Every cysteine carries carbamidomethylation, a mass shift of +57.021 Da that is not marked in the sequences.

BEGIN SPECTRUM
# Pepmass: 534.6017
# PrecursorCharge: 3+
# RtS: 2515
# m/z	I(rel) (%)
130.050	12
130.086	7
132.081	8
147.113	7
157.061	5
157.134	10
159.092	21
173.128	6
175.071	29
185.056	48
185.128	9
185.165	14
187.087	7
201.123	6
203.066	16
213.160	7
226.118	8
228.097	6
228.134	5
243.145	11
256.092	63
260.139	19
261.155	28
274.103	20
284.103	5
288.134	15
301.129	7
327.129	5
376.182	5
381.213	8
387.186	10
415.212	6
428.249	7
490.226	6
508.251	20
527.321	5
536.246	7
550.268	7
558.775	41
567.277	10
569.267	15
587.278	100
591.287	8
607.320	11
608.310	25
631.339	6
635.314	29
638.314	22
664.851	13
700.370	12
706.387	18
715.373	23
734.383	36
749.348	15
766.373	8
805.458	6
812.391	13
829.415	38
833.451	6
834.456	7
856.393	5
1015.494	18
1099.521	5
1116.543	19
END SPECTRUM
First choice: DSALVTWNKPNDGGK
Chance of being right: 99%
Modified residues: none; Matched intensity: 72%; Cleavages seen: 12 of 14; Source protein: Titin (Ttn, A2ASS6)
Identified fragments: 130.086 = y1-NH3 | 147.113 = y1 | 157.134 = internal AL-CO | 159.092 = immonium W | 173.128 = internal VT-CO | 175.071 = a2 | 185.056 = b2-H2O | 185.128 = internal AL | 185.165 = internal LV-CO | 201.123 = internal VT | 203.066 = b2 | 213.160 = internal LV | 243.145 = y3-H2O | 256.092 = b3-H2O | 260.139 = internal TW-CO | 261.155 = y3 | 274.103 = b3 | 288.134 = internal TW | 301.129 = internal WN | 327.129 = internal PND | 376.182 = y4 | 387.186 = b4 | 415.212 = y8 2+ | 490.226 = y5 | 508.251 = y9 2+ | 558.775 = y10 2+ | 569.267 = y6-H2O | 587.278 = y6 | 608.310 = y11 2+ | 664.851 = y12 2+ | 700.370 = y13 2+ | 715.373 = y7 | 812.391 = y8-NH3 | 829.415 = y8 | 1015.494 = y9 | 1099.521 = y10-NH3 | 1116.543 = y10

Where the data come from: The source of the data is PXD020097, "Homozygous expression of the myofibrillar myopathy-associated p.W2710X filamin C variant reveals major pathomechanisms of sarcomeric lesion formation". Species sampled: Mus musculus. Experimental condition: material: soleus muscle fiber sarcoplasm, laser-microdissected; extract: tryptic digest. Enzyme: trypsin. Source instrument: Q Exactive.